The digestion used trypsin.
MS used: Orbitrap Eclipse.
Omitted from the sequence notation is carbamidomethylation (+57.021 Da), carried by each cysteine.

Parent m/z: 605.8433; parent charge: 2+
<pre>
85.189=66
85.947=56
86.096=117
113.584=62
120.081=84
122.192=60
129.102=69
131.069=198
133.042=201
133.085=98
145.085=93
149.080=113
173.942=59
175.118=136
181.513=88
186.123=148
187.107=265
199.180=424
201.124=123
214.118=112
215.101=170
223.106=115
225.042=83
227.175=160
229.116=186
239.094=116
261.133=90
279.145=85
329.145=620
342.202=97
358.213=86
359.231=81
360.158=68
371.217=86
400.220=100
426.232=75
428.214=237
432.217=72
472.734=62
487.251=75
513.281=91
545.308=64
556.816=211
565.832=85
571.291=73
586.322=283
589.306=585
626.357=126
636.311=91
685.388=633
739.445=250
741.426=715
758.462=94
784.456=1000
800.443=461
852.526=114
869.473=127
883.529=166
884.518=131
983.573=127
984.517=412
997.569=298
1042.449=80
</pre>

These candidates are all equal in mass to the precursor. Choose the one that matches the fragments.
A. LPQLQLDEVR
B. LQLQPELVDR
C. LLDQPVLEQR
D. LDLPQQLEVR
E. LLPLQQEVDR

The answer is C. Count of matched b and y ions: 1 for A, 1 for B, 9 for C, 4 for D and 3 for E.

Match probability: 99%
Fragment annotation:
741.426  y6
199.180  a2
984.517  y8
227.175  b2
175.118  y1
869.473  y7
626.357  y5-H2O
86.096  imm. L/I
342.202  b3
371.217  y6^2
426.232  y7-H2O^2
432.217  y3
545.308  y4